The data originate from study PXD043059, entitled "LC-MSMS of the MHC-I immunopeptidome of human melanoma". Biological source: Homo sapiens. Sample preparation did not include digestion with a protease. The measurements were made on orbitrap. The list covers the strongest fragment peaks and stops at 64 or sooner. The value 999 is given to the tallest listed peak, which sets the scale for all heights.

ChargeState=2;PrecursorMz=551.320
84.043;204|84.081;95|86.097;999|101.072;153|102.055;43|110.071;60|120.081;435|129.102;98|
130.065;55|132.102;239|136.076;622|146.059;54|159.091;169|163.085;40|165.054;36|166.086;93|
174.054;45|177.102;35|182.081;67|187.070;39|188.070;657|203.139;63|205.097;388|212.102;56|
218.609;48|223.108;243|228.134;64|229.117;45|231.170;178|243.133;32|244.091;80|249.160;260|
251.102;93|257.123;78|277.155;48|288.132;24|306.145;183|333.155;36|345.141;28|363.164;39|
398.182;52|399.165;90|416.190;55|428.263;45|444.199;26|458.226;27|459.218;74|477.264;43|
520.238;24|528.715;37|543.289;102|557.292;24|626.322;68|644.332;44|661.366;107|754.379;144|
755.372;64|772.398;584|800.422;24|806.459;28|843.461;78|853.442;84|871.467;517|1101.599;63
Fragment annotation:
132.102: y1 +L
231.170: y2 +V
428.263: b3 +KWL
543.289: b4 +D
644.332: b5 +T
772.398: b6 +Q
871.467: b7 +V
626.322: b5-18
754.379: b6-18
755.372: b6-17
477.264: b8-17^2
345.141: internal DTQ
458.226: internal LDTQ
84.043: imm Q-17
84.081: imm K-17
86.097: imm L/I
101.072: imm Q
159.091: imm W
Best hit: KWLDTQVVL
Estimated confidence: low
Competing matches: KWIDTQVVL (low)
Precursor neutral mass: 1100.625 Da